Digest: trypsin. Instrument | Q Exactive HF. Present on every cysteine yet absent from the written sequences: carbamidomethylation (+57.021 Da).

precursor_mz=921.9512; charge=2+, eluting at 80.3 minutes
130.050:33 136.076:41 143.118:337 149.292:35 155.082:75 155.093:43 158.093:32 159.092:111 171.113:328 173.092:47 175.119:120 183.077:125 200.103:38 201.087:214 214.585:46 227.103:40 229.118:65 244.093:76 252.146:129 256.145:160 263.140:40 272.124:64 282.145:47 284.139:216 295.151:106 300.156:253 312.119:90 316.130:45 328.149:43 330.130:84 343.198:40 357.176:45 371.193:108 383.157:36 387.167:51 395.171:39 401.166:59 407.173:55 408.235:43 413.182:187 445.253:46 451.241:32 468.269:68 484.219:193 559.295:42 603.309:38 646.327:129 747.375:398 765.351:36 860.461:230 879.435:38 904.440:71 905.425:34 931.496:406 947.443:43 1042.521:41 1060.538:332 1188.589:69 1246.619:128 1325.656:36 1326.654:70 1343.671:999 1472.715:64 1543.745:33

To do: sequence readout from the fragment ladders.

The precursor m/z of 921.9512 at charge 2+ translates to a neutral mass of 1841.888 Da.

From a start of water plus a proton (19.018), the y ions read from the C-terminal end:
y1 175.119: +156.101 = R
y? 445.253: +270.134 = a gap consistent with N + R
y? 559.295: +114.042 = N
y? 646.327: +87.032 = S
y? 747.375: +101.048 = T
y? 860.461: +113.086 = L/I
y? 931.496: +71.035 = A
y? 1060.538: +129.042 = E
y? 1246.619: +186.081 = W
y? 1343.671: +97.052 = P
y? 1472.715: +129.044 = E
y? 1543.745: +71.030 = A
From the last y ion up to MH+: 299.15 = a gap consistent with L/I + W

b-ion series, N-terminus onward, starting at 1.007 (a proton):
b2 171.113: +170.106 = a gap consistent with A + V, or G + L/I
b3 300.156: +129.043 = E
b4 371.193: +71.037 = A

So far the sequence reads {170.106}EAEPWEALTSN{270.134}R, with masses in place of the unread parts. Read L as L or I.

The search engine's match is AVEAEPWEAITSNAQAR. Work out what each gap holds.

The gap of 170.106 is AV, calculated 170.106.
The gap of 270.134 is AQA, calculated 270.133.
Peptide mass: 1841.891 Da (calculated).

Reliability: 0.99
Peak identities: 175.119 y1, 445.253 y4, 559.295 y5, 646.327 y6, 747.375 y7, 860.461 y8, 931.496 y9, 1060.538 y10, 1246.619 y11, 1343.671 y12, 1472.715 y13, 1543.745 y14, 171.113 b2, 300.156 b3, 371.193 b4, 158.093 y1-NH3, 1042.521 y10-H2O, 1325.656 y12-H2O, 1326.654 y12-NH3, 282.145 b3-H2O, 765.351 b7-H2O, 143.118 a2, 343.198 a4, 173.092 internal-EA-CO, 183.077 internal-EA-H2O, 200.103 internal-AQ, 201.087 internal-EA, 227.103 internal-EP, 229.118 internal-VE, 256.145 internal-PW-CO, 284.139 internal-PW, 312.119 internal-EAE-H2O, 316.130 internal-WE, 330.130 internal-EAE, 387.167 internal-WEA, 395.171 internal-EPW-H2O, 413.182 internal-EPW, 484.219 internal-AEPW, 159.092 imm. W